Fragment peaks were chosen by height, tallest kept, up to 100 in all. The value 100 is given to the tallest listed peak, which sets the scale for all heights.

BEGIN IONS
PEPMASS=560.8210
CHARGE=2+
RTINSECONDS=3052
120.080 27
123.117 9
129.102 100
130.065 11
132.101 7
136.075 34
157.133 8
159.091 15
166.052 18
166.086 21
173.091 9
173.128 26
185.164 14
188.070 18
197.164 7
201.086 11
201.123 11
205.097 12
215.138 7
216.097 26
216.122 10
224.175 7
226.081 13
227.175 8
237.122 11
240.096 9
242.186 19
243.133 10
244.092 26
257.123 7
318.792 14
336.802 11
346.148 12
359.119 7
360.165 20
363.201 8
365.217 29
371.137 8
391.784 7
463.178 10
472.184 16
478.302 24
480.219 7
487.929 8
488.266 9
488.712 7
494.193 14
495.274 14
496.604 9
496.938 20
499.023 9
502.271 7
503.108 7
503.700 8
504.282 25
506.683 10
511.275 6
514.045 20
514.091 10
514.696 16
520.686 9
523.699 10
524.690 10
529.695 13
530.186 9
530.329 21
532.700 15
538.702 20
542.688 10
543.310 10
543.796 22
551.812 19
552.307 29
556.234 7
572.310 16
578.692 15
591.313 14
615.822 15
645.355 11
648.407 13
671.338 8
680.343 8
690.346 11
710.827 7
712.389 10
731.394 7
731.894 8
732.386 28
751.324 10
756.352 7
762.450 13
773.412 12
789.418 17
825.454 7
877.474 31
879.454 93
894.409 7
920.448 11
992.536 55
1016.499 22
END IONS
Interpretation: KLFSDLREI 99%
Bond coverage: 6 of 8; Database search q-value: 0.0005; From protein: Serine/threonine-protein kinase TAO2 (TAOK2, Q9UL54); Position in protein: 26-34; Organism: Homo sapiens; Neutral mass: 1119.627 Da; Order not shown by the fragments: L6-E8
Ion assignments: immonium F = 120.080; y1 = 132.101; b2-H2O = 224.175; b2 = 242.186; y2-H2O = 243.133; b8^2 = 495.274; y4 = 530.329; precursor-H2O^2 = 551.812; precursor-NH3^2 = 552.307; b5 = 591.313; y5 = 645.355; y6 = 732.386; y7 = 879.454; y8 = 992.536
Probably co-isolated: NEDNGIIKAF, charge 2, m/z 560.79; its peaks: y1 = 166.086; y2 = 237.122; b2 = 244.092; b3 = 359.119; y3 = 365.217; y4 = 478.302; b5 = 530.186; y6 = 648.407; b7 = 756.352; y7 = 762.450; y8 = 877.474

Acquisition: The sample material stems from Homo sapiens. HLA class I (W6/32) and class II (Tü39, L243) peptide complexes immunoaffinity purified from tissue; peptides analysed by reversed-phase nanoLC-MS/MS on LTQ Orbitrap, five technical replicates per sample; Proteome Discoverer search, unspecific cleavage, 5% FDR. Sample conditions: material: tumor tissue; clinical group: clear cell renal cell carcinoma; extract: HLA class I peptides (W6/32 immunoprecipitation). Digestion: none; peptides measured without protease treatment. Data were collected with HCD fragmentation on LTQ Orbitrap.